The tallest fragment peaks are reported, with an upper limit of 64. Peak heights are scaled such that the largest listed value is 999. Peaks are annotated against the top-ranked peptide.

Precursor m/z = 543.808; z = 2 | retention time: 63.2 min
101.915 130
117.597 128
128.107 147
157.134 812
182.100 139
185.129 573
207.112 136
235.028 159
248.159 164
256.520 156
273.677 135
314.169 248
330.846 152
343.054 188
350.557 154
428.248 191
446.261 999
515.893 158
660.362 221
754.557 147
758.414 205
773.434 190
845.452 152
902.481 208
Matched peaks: 248.16 is y2+, 446.26 is y4+, 660.36 is y6+, 773.43 is y7+, 902.48 is y8+, 185.13 is b2+, 314.17 is b3+, 428.25 is y4-H2O+, 157.13 is a2+
What it could be: {"ALEIVDPTTK": "99%"}
Modifications: none; Formula: C48H83N11O17; Explained intensity: 61%

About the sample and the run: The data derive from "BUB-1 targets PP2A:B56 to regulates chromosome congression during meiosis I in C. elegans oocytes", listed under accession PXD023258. Taxon: Caenorhabditis elegans. The study asks how PP2A:B56 is recruited to meiotic chromosomes in C. elegans oocytes and whether BUB-1 is phosphorylated within its LxxIxE motif. Endogenous GFP-tagged BUB-1 was immunoprecipitated from embryo extracts, gel bands were digested and phosphopeptides were enriched and analysed by LC-MS/MS to map phosphosites. Recorded for this sample: material: embryo extract; genotype: endogenous GFP-tagged BUB-1; treatment: GFP nanobody pull-down. Peptides were produced with trypsin as the protease. The peptides were measured on Q Exactive Plus.